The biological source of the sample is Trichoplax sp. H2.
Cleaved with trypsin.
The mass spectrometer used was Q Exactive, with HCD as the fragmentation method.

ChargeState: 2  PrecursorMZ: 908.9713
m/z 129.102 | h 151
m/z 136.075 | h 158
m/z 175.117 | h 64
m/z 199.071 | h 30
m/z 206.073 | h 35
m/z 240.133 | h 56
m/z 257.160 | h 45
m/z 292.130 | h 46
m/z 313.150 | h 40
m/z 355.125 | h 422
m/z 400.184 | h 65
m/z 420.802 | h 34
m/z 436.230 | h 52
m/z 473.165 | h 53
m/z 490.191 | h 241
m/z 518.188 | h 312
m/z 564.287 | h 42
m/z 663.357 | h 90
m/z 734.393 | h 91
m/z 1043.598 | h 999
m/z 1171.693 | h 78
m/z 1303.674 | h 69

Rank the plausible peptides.
[Gln->pyro-Glu]-QENYQKPLVAVQFNR (confidence 99%)

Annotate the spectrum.
136.08 (Y immonium); 175.12 (y1); 257.16 (internal-QK); 292.13 (internal-YQ); 355.13 (b3); 436.23 (y3); 490.19 (a4); 518.19 (b4); 564.29 (y4); 663.36 (y5); 734.39 (y6); 1043.60 (y9); 1171.69 (y10)